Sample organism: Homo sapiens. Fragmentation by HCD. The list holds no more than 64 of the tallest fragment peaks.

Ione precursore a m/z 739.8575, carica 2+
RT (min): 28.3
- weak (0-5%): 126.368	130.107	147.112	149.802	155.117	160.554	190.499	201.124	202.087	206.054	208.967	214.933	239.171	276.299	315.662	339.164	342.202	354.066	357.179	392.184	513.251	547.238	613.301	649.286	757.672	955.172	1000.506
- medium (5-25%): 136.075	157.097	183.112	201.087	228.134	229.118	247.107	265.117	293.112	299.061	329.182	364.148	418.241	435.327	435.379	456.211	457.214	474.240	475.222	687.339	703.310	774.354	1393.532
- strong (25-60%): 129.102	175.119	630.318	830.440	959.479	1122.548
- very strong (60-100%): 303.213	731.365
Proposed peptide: GVAEYEVTPDDKR (secure)
PTMs: none
Monoisotopic mass: 1477.7049 Da
Mass error: -3.0 ppm
Intensity explained: 79%
Species: Homo sapiens
Measured neutral mass: 1477.700 Da
Ion assignments: a2 at 129.102, a2 iso1 at 130.107, imm(Y) at 136.075, b2 at 157.097, y1 at 175.119, int(VT-H2O) at 183.112, int(AE) at 201.087, int(VT) at 201.124, b3 at 228.134, int(EV) at 229.118, int(EY-CO) at 265.117, int(EY) at 293.112, y2 at 303.213, a4 at 329.182, b4-H2O at 339.164, b4 at 357.179, int(AEY) at 364.148, int(YEV) at 392.184, y3 at 418.241, int(PDDK) at 456.211, y5-NH3 at 613.301, y5 at 630.318, b6 at 649.286, y6 at 731.365, y7 at 830.440, y8 at 959.479, y9 at 1122.548